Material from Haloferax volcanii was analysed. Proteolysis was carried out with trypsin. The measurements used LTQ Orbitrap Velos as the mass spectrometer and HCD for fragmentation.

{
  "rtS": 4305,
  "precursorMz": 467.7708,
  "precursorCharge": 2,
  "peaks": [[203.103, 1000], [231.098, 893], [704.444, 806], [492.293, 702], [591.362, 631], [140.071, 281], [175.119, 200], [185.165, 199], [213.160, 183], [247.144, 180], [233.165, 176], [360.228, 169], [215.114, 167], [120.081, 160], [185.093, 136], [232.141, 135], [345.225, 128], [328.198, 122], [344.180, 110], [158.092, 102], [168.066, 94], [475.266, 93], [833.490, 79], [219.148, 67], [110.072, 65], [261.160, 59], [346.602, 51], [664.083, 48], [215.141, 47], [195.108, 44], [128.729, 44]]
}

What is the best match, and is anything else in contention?
TELVFIGR
How sure: 0.99

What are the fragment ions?
175.12 y1 | 232.14 y2 | 345.23 y3 | 492.29 y4 | 591.36 y5 | 704.44 y6 | 833.49 y7 | 231.10 b2 | 344.18 b3 | 158.09 y1-17 | 215.11 y2-17 | 328.20 y3-17 | 475.27 y4-17 | 203.10 a2 | 185.17 LV-28 internal | 213.16 LV internal | 219.15 VF-28 internal | 233.17 FI-28 internal | 247.14 VF internal | 261.16 FI internal | 360.23 LVF internal | 120.08 F immonium